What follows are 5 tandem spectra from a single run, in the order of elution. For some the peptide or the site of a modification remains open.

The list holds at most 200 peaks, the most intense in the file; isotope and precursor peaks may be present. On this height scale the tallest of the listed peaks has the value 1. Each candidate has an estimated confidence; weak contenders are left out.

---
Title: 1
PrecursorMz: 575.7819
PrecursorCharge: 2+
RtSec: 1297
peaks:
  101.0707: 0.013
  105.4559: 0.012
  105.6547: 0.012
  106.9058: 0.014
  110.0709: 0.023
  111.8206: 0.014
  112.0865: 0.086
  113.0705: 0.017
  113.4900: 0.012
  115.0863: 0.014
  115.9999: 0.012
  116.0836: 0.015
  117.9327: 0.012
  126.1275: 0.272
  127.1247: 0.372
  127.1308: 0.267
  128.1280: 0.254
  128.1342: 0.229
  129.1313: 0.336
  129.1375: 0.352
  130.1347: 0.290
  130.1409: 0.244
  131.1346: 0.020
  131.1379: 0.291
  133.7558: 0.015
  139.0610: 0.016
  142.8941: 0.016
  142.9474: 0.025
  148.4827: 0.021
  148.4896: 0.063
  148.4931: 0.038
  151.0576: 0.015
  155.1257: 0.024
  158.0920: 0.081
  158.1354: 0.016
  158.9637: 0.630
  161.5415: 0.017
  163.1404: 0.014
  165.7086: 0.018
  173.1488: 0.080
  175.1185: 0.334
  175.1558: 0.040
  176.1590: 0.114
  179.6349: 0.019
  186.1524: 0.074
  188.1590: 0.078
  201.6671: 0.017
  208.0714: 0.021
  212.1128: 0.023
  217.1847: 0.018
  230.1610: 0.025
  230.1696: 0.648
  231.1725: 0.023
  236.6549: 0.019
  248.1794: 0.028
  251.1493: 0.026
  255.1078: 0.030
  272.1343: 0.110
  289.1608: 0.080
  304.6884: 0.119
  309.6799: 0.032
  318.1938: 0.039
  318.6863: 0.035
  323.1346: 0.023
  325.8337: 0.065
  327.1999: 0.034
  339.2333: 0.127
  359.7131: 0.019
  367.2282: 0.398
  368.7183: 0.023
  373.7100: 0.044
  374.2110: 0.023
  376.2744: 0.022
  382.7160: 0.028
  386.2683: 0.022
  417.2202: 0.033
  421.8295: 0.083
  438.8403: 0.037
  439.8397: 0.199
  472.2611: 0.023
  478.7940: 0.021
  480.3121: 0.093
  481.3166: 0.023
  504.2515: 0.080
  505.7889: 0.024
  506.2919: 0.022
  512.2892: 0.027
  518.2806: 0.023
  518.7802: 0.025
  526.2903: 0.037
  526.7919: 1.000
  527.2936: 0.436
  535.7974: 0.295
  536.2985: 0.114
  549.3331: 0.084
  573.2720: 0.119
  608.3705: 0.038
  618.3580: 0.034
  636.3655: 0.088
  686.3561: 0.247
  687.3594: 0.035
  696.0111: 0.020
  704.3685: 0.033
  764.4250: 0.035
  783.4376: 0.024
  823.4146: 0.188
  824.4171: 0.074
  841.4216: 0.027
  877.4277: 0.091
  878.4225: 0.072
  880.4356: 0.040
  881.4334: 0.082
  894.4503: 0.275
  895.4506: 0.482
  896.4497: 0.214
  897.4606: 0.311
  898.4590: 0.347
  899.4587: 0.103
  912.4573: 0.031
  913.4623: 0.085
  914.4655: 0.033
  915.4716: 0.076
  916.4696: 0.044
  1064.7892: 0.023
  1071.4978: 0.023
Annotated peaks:
y1: 175.12
y2: 289.16
y3: 417.22
y4: 504.25
b1: 367.23
b2: 480.31
y1-NH3: 158.09
y2-NH3: 272.13
y5-H3PO4: 573.27
y6-H3PO4: 686.36
b3-H3PO4: 549.33
b4-H3PO4: 636.37
b4-H3PO4²⁺: 318.69
b5-H3PO4: 764.43
b5-H3PO4²⁺: 382.72
a1: 339.23
parent-H3PO4²⁺: 526.79
Q immonium: 101.07
H immonium: 110.07
R-NH3 immonium: 112.09
whole tag: 230.17
reporter: 126.13
reporter: 127.12
reporter: 127.13
reporter: 128.13
reporter: 128.13
reporter: 129.13
reporter: 129.14
reporter: 130.13
reporter: 130.14
reporter: 131.13
reporter: 131.14
whole tag iso1: 231.17
b2 iso1: 481.32
parent-H3PO4²⁺ iso1: 527.29
y6-H3PO4 iso1: 687.36
Best hit: [+229.1629]-HLS[+79.9663]SQNR, probability 98%
Elemental formula: C41[13C]4H77N15[15N]O17P
Calculated monoisotopic mass: 1149.5495 Da
Explained intensity: 55%
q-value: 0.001
Protein match: Inosine-5'-monophosphate dehydrogenase 2 (IMPDH2, P12268)
Species: Homo sapiens
Observed mass: 1149.549 Da
Order taken from the database: none

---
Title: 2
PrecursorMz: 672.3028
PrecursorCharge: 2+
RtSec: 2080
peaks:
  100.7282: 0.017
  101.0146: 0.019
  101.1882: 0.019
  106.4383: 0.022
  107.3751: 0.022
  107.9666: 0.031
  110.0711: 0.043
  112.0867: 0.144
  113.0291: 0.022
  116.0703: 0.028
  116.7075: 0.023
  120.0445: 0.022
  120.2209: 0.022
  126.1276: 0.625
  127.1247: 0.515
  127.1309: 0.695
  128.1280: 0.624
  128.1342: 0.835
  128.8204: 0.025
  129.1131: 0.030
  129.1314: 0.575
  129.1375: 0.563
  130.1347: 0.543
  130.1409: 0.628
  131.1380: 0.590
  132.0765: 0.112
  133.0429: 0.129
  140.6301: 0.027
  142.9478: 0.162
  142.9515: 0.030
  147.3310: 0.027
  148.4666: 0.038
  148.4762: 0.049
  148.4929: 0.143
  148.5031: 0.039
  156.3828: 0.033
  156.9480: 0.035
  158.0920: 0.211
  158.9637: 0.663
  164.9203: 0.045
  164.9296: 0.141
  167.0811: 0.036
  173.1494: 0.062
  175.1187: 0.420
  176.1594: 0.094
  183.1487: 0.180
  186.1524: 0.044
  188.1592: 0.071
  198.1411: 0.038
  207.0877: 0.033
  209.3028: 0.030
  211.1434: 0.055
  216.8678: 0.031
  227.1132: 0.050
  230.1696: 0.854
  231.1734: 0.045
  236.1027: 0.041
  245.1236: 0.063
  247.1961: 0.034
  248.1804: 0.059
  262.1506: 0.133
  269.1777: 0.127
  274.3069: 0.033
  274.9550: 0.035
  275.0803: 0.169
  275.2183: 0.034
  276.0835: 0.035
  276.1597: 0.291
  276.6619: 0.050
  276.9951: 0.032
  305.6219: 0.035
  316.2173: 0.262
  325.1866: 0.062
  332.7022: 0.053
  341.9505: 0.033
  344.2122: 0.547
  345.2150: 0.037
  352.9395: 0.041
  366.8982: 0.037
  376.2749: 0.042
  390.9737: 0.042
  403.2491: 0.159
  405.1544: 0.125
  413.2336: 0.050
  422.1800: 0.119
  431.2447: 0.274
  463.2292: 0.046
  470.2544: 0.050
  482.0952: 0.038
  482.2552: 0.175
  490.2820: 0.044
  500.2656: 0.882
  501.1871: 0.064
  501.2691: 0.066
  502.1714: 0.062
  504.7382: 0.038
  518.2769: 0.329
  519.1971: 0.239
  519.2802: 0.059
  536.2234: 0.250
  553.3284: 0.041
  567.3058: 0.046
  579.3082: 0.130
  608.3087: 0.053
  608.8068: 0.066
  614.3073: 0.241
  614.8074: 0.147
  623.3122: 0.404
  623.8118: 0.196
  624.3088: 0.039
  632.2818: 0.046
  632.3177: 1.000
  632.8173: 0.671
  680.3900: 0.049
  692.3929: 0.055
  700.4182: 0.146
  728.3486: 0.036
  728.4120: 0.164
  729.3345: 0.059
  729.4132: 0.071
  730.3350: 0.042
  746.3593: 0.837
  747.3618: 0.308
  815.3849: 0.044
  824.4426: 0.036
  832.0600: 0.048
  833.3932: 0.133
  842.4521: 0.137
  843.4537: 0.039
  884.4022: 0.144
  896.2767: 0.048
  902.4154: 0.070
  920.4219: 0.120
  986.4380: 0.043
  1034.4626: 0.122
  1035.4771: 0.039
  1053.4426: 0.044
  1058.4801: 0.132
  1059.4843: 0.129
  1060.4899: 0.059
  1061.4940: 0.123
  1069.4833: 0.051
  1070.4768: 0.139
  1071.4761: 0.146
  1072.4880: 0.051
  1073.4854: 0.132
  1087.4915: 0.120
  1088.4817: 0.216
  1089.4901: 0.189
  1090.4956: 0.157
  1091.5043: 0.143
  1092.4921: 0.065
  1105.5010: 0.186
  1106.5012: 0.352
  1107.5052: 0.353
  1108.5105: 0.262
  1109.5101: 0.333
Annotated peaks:
y1: 175.12
y2: 262.15
y3: 422.18
y4: 536.22
y6: 746.36
b1: 344.21
b2: 431.24
y1-NH3: 158.09
y2-NH3: 245.12
y3-NH3: 405.15
y4-NH3: 519.20
y5-NH3: 632.28
y6-H2O: 728.35
y6-NH3: 729.33
y7-H3PO4: 815.38
y8-H3PO4: 902.42
b2-H2O: 413.23
b3-H3PO4: 500.27
b6-H3PO4: 824.44
a1: 316.22
a2: 403.25
parent-H3PO4²⁺: 623.31
PIN internal: 325.19
R-NH3 immonium: 112.09
R immonium: 129.11
C(cam) immonium: 133.04
whole tag: 230.17
reporter: 126.13
reporter: 127.12
reporter: 127.13
reporter: 128.13
reporter: 128.13
reporter: 129.13
reporter: 129.14
reporter: 130.13
reporter: 130.14
reporter: 131.14
whole tag iso1: 231.17
b1 iso1: 345.22
b3-H3PO4 iso1: 501.27
parent-H3PO4²⁺ iso1: 623.81
parent-H3PO4²⁺ iso2: 624.31
y6-NH3 iso1: 730.34
y6 iso1: 747.36
Best hit: [+229.1629]-NSS[+79.9663]PINC[+57.0215]SR, probability 95%
Elemental formula: C47[13C]4H88N16[15N]O21PS
Calculated monoisotopic mass: 1342.5904 Da
Explained intensity: 53%
Protein match: ETS-related transcription factor Elf-2 (ELF2, Q15723)
Species: Homo sapiens
Observed mass: 1342.591 Da
Order taken from the database: P4-I5

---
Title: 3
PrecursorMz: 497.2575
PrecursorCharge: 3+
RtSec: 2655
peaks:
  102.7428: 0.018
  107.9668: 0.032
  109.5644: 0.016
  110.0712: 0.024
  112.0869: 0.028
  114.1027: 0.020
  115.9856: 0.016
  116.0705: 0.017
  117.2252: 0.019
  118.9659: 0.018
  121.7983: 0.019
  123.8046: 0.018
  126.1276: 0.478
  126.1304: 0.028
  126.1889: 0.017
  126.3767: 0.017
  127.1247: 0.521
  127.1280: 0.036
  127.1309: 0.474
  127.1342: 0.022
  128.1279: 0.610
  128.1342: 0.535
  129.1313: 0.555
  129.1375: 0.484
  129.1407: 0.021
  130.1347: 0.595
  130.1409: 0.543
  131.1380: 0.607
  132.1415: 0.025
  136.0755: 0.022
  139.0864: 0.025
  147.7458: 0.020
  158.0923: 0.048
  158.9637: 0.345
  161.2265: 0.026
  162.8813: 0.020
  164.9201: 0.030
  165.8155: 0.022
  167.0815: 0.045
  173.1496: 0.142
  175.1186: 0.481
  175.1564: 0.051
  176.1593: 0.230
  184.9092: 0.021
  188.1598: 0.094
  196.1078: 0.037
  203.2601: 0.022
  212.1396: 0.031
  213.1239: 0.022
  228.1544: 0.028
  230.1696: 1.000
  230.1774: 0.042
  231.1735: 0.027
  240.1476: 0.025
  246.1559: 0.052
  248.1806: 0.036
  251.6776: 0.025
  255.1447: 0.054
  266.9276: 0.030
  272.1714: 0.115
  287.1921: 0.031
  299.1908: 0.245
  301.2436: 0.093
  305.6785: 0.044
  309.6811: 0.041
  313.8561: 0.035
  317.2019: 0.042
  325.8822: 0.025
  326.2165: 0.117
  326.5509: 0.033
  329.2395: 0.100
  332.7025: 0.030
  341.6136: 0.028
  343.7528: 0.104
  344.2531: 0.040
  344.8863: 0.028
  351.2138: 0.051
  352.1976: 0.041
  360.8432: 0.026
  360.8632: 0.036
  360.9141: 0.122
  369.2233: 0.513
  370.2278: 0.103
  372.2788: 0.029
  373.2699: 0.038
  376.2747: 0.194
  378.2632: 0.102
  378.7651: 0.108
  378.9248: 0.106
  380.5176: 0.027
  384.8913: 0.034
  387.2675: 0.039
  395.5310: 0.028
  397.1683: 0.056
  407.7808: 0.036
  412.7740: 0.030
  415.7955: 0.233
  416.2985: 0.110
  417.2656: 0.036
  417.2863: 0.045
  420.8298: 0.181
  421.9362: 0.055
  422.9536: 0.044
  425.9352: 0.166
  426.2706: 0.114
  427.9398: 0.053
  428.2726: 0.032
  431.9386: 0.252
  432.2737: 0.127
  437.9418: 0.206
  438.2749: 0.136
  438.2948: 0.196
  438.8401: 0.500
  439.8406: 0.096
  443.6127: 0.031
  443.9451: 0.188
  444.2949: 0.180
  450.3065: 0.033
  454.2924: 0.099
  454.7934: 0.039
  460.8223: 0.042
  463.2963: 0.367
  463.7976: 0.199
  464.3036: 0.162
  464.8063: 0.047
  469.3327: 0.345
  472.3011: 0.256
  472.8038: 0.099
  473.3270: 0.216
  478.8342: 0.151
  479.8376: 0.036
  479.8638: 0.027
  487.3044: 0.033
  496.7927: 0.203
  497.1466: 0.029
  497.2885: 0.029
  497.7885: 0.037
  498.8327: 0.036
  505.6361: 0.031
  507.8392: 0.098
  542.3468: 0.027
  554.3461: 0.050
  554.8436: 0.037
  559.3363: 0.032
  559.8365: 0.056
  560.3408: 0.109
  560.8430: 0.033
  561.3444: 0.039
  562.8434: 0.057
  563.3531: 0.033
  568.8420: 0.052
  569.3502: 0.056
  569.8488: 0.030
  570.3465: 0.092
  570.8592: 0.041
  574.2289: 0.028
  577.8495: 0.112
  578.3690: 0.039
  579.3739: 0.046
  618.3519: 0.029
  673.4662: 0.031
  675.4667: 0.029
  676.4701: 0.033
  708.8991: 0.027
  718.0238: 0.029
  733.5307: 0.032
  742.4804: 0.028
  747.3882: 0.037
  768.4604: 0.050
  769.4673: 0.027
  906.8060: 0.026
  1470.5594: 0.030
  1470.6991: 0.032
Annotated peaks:
y1: 175.12
y2: 272.17
y3: 369.22
b1: 329.24
b2²⁺: 343.75
y1-NH3: 158.09
y2-NH3: 255.14
y3-H2O: 351.21
y3-NH3: 352.20
b3-H3PO4²⁺: 378.26
a1: 301.24
R-NH3 immonium: 112.09
whole tag: 230.17
reporter: 126.13
reporter: 126.13
reporter: 127.12
reporter: 127.13
reporter: 127.13
reporter: 127.13
reporter: 128.13
reporter: 128.13
reporter: 129.13
reporter: 129.14
reporter: 129.14
reporter: 130.13
reporter: 130.14
reporter: 131.14
reporter iso1: 132.14
whole tag iso1: 231.17
b2²⁺ iso1: 344.25
y3 iso1: 370.23
Best hit: [+229.1629]-VK[+229.1629]S[+79.9663]ST[+79.9663]PPR, probability 45%; alternatively [+229.1629]-VK[+229.1629]SS[+79.9663]T[+79.9663]PPR, probability 30%; alternatively [+229.1629]-VK[+229.1629]S[+79.9663]S[+79.9663]TPPR, probability 20%
Protein match: Serine/arginine repetitive matrix protein 2 (SRRM2, Q9UQ35)
Species: Homo sapiens
Observed mass: 1488.751 Da

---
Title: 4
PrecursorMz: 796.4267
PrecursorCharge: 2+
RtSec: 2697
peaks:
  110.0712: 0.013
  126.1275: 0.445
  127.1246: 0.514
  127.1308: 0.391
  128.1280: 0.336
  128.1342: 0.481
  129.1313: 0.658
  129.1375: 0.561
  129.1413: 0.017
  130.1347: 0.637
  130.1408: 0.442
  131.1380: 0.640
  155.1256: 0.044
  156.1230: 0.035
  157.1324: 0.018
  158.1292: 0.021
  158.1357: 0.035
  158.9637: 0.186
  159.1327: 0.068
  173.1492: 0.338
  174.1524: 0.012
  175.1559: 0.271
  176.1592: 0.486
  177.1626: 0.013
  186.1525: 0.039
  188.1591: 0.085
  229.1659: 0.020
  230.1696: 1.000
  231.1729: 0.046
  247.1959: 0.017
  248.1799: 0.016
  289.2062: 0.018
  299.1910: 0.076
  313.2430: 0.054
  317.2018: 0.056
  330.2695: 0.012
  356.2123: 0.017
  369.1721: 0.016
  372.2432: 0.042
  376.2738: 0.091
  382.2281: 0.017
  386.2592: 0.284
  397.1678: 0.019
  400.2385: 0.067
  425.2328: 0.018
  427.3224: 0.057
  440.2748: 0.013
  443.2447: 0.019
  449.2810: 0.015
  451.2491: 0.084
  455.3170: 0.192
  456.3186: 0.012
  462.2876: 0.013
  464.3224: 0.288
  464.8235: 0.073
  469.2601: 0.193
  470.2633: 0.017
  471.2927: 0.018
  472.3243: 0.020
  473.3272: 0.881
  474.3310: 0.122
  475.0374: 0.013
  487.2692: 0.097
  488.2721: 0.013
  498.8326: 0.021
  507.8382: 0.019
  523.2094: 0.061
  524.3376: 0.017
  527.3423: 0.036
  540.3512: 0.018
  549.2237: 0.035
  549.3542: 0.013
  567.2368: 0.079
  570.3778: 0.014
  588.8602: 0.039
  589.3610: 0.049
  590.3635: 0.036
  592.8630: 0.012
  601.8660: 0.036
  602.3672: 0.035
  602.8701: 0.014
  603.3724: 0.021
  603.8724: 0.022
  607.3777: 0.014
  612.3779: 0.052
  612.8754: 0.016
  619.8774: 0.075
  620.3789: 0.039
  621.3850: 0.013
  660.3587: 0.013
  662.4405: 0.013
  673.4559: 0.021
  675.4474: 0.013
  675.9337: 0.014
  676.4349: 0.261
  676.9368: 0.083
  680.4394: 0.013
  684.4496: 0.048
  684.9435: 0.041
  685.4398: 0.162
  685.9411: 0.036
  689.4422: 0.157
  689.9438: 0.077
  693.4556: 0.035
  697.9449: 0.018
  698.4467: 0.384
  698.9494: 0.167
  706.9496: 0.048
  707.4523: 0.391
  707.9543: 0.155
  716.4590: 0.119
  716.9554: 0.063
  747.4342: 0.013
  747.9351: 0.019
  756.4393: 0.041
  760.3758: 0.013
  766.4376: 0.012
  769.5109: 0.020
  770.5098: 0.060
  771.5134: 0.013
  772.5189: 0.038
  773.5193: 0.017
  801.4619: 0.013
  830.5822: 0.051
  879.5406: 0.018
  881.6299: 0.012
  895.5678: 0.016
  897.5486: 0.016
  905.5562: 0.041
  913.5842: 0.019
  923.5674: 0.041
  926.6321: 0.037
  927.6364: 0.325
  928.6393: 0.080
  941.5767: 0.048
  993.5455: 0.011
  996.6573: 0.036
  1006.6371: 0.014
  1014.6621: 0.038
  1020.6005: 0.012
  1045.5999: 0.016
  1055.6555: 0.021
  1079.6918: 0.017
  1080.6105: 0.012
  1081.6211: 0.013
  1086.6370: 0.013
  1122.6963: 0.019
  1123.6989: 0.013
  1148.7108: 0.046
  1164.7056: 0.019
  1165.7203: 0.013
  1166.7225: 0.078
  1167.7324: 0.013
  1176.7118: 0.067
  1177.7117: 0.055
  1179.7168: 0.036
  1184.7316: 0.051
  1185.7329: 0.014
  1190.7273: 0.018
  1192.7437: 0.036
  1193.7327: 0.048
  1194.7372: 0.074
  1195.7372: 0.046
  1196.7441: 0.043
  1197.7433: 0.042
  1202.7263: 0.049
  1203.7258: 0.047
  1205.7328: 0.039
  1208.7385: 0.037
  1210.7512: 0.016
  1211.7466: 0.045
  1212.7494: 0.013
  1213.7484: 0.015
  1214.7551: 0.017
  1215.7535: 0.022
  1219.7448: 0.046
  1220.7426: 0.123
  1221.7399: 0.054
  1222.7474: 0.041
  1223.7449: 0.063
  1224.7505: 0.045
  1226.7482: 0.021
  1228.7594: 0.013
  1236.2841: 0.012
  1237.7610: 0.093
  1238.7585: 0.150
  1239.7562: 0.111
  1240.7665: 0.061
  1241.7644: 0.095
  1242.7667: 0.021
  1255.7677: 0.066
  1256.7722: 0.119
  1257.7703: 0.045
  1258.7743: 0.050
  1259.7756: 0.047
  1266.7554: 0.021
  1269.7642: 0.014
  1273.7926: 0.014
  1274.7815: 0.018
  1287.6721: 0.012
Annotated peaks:
y1: 376.27
y2: 473.33
y3: 830.58
y4: 927.64
y4²⁺: 464.32
b1: 317.20
y2-H2O: 455.32
y5-H3PO4: 996.66
y5-H3PO4²⁺: 498.83
b2-H3PO4: 400.24
b3-H3PO4: 567.24
a1: 289.21
parent-H3PO4²⁺: 747.43
whole tag: 230.17
reporter: 126.13
reporter: 127.12
reporter: 127.13
reporter: 128.13
reporter: 128.13
reporter: 129.13
reporter: 129.14
reporter: 129.14
reporter: 130.13
reporter: 130.14
reporter: 131.14
whole tag iso1: 231.17
y2-H2O iso1: 456.32
y4²⁺ iso1: 464.82
y2 iso1: 474.33
parent-H3PO4²⁺ iso1: 747.94
y4 iso1: 928.64
Best hit: [+229.1629]-ST[+79.9663]S[+79.9663]PK[+229.1629]PK[+229.1629], probability 60%; alternatively [+229.1629]-S[+79.9663]TS[+79.9663]PK[+229.1629]PK[+229.1629], probability 35%
Protein match: E3 ubiquitin-protein ligase MYCBP2 (MYCBP2, O75592)
Species: Homo sapiens
Observed mass: 1590.839 Da

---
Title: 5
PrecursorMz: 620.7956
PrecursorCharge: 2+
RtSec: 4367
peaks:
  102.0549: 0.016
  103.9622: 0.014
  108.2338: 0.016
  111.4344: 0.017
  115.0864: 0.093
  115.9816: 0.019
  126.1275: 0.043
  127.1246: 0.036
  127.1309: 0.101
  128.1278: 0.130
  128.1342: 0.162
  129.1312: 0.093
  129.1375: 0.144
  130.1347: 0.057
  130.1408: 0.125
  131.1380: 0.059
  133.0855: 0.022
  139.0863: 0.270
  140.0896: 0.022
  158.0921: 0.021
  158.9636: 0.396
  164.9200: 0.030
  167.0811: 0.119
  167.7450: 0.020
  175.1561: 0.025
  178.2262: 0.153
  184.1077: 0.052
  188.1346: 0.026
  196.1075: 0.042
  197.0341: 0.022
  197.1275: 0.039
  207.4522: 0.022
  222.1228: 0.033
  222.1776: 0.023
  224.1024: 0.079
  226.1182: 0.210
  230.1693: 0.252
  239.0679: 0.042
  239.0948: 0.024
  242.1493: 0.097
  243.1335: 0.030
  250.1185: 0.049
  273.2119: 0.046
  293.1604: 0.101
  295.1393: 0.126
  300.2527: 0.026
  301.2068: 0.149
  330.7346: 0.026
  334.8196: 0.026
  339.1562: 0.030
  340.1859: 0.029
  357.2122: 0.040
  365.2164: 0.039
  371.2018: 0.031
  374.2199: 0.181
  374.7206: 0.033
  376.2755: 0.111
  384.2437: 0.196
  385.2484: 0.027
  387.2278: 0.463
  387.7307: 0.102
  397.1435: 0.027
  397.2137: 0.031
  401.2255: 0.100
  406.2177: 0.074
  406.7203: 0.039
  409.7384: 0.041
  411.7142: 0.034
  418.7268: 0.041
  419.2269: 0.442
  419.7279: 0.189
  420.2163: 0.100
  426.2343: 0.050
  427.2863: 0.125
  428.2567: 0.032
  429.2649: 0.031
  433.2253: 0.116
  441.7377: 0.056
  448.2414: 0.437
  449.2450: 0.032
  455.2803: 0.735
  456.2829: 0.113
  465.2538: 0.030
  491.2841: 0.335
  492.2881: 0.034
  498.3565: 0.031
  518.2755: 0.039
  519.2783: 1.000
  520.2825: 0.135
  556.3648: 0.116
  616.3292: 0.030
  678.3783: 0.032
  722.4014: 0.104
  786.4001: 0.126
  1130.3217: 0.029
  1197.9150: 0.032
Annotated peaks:
y3: 357.21
b1: 301.21
b2: 448.24
b3: 519.28
b4: 616.33
y2-H2O: 242.15
y2-NH3: 243.13
y3-NH3: 340.19
y4-H3PO4: 426.23
b2-CH4SO: 384.24
b3-CH4SO: 455.28
b6-H3PO4: 786.40
a1: 273.21
a3: 491.28
whole tag: 230.17
reporter: 126.13
reporter: 127.12
reporter: 127.13
reporter: 128.13
reporter: 128.13
reporter: 129.13
reporter: 129.14
reporter: 130.13
reporter: 130.14
reporter: 131.14
b2-CH4SO iso1: 385.25
b2 iso1: 449.25
b3-CH4SO iso1: 456.28
a3 iso1: 492.29
b3 iso1: 520.28
Best hit: [+229.1629]-AM[+15.9949]APTS[+79.9663]PQI, probability 95%
Elemental formula: C47[13C]4H87N11[15N]O19PS
Calculated monoisotopic mass: 1239.5773 Da
Explained intensity: 49%
Protein match: Large ribosomal subunit protein bL9m (MRPL9, Q9BYD2)
Species: Homo sapiens
Observed mass: 1239.577 Da
Order taken from the database: T5-S6, P7-I9

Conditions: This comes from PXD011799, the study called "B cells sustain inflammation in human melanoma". Organism(s): Homo sapiens. The study asks how melanoma-secreted factors change tumor-associated and peripheral blood B cells. EBV-immortalized B cells from melanoma patients were cultured in autologous melanoma-conditioned medium or control (mock) medium and profiled by TMT-labelled proteomics and phosphoproteomics alongside RNA-seq. The sample: material: EBV-immortalized B cells (peripheral blood and tumor-associated); extract: TiO2 phosphopeptide enrichment; fraction: 9. The peptides result from digestion with trypsin. MS/MS on Orbitrap Fusion Lumos, fragmentation by HCD.